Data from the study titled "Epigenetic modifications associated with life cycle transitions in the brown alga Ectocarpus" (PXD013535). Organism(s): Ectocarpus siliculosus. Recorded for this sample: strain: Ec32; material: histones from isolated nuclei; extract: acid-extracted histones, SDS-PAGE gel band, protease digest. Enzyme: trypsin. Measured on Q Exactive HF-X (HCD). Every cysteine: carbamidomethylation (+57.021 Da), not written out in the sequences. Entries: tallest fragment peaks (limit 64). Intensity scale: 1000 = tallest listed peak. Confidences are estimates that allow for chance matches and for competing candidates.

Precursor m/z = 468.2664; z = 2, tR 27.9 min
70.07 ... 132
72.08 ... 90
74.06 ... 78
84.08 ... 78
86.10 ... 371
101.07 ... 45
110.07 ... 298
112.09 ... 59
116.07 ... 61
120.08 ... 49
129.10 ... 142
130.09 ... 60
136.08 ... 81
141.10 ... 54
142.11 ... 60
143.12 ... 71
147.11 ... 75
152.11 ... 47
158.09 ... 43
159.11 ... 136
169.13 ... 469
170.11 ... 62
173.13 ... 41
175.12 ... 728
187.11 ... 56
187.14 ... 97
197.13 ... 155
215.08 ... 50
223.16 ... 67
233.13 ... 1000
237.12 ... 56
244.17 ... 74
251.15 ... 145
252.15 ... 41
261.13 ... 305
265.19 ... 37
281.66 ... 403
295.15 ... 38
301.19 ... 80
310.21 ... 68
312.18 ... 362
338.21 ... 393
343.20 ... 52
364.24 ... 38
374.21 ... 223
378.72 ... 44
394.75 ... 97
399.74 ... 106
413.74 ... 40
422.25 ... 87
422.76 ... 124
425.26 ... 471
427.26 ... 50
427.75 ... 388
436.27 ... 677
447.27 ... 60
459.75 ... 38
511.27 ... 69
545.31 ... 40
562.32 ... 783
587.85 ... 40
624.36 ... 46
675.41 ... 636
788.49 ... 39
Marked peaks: 86.10: Imm-L/I, 110.07: Imm-H, 112.09: Imm-R-NH3, 158.09: y1-NH3+, 175.12: y1+, 197.13: b2-CH4SO+, 223.16: internal LH-CO, 233.13: a2+, 251.15: internal LH, 261.13: b2+, 281.66: y4++, 295.15: y2-NH3+, 310.21: b3-CH4SO+, 312.18: y2+, 338.21: y5++, 364.24: internal ILH, 374.21: b3+, 394.75: y6++, 425.26: y3+, 436.27: parent-CH4SO++, 447.27: b4-CH4SO+, 459.75: parent-NH3++, 511.27: b4+, 562.32: y4+, 624.36: b5+, 675.41: y5+, 788.49: y6+
Top hit: M(ox)ILHLHR, firm, 99%
Mass error: +1.2 ppm | Matched intensity: 70% | Cleavages seen: 6 of 6 | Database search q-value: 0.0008 | Protein match: Ribulose bisphosphate carboxylase large chain (rbcL, D1J7D6)